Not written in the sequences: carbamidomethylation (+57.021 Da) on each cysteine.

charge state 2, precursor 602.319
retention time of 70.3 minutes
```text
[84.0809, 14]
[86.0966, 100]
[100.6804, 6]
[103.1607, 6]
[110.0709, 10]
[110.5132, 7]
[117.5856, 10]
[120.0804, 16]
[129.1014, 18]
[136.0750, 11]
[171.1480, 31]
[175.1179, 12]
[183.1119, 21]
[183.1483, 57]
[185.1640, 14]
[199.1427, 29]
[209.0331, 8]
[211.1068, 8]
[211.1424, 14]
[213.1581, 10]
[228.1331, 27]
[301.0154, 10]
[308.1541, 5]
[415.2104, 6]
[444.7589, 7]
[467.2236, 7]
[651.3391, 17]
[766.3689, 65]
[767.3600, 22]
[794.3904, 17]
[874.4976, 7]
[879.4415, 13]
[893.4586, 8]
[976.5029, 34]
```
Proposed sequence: LNPIDALRYE
Estimated confidence: very high
Other contenders: none found
Calculated mass: 1202.6295 Da
Source protein: Putative ABC transporter, permease component, Macrolide export permease protein (macC, A0A0K2G8X1)
Location: 403-412
Precursor neutral mass: 1202.623 Da
Residues the ladder does not order: L1-N2, A6-L7, R8-E10
Peak assignments:
y3+ +RYE: 467.22
y5+ +AL: 651.34
y6+ +D: 766.37
y7+ +I: 879.44
y8+ +P: 976.50
b2+ +LN: 228.13
b2-NH3+: 211.11
b3-NH3+: 308.15
internal PI-CO: 183.15
internal PI: 211.14
imm(L/I): 86.10
imm(Y): 136.08

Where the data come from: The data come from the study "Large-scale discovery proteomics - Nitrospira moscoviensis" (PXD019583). The sample originates from Nitrospira moscoviensis. The sample: run type: fraction series; strain: M-1; genome: NZ_CP011801.1; material: cells; medium: NOB mineral salts medium with nitrite; setting: membrane bioreactor, steady state; extract: soluble protein fraction, high pH reversed-phase fractionated; fraction: high pH fraction 5. Proteins were digested with trypsin. The data come from Q Exactive.